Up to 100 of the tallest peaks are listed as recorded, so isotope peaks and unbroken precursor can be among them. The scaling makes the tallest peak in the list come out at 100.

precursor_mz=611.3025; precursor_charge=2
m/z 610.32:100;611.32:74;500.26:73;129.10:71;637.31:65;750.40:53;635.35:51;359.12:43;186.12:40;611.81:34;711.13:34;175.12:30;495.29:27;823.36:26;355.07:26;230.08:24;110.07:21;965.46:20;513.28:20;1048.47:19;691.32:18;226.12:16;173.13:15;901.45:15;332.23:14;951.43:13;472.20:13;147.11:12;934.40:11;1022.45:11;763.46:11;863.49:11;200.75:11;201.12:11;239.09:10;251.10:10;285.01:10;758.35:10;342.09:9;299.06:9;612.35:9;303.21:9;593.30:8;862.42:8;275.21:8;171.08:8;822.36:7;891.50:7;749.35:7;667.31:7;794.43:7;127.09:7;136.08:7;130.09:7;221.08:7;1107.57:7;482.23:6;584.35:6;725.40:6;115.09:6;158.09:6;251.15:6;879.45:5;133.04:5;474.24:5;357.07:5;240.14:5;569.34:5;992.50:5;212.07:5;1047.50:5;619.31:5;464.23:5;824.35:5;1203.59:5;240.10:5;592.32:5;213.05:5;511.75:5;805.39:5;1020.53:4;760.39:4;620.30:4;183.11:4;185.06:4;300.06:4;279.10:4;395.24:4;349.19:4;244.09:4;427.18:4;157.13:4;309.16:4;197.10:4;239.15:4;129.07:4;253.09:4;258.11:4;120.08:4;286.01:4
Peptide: DNEIIHPNNR - 99%
Modified residues: none
Formula: C50H80N18O18
Mass error: +0.5 ppm
Share of listed intensity explained: 25%
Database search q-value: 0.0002
Protein: Papilin isoform X2 (LOC413021, A0A7M7GU10)
Protein's organism: Apis mellifera
Peak labels:
175.12  y1
500.26  y4
637.31  y5
750.40  y6
863.49  y7
230.08  b2
359.12  b3
472.20  b4
158.09  y1-NH3
212.07  b2-H2O
213.05  b2-NH3
342.09  b3-NH3
110.07  H immonium

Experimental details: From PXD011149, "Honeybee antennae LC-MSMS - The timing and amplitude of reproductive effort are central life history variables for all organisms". Sample origin: Apis mellifera. The peptides result from digestion with trypsin. Data acquired on Q Exactive.